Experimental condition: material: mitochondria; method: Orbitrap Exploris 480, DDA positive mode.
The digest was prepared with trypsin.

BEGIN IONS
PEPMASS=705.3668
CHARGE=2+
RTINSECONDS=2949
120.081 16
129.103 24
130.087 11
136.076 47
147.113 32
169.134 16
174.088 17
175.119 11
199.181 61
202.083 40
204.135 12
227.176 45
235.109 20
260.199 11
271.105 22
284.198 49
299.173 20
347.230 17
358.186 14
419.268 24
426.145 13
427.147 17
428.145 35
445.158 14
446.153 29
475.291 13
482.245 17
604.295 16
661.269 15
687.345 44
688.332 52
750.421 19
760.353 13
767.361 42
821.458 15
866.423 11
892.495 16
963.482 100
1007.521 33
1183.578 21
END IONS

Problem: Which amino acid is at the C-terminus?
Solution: K, lysine.

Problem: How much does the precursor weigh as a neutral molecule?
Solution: 1408.719 Da, which is the difference m/z − 1.00728 multiplied by 2.

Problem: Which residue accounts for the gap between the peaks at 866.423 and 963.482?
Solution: Gap: 97.059 | Match: proline (P) | Residue mass: 97.053

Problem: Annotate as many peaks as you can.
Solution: 147.11 = y1 +K | 204.14 = y2 +G | 604.30 = y6 | 767.36 = y7 +Y | 866.42 = y8 +V | 963.48 = y9 +P | 482.25 = y9^2 | 1183.58 = y11 +GY | 227.18 = b2 +LL | 284.20 = b3 +G | 129.10 = y1-H2O | 130.09 = y1-NH3 | 199.18 = a2 | 136.08 = Imm-Y

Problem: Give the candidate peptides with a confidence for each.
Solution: LLGYPVYGDEVGK, probability 99%

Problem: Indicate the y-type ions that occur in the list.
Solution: y1, y2, y6, y7, y8, y9 and y11.

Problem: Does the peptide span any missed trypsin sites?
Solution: The peptide contains none.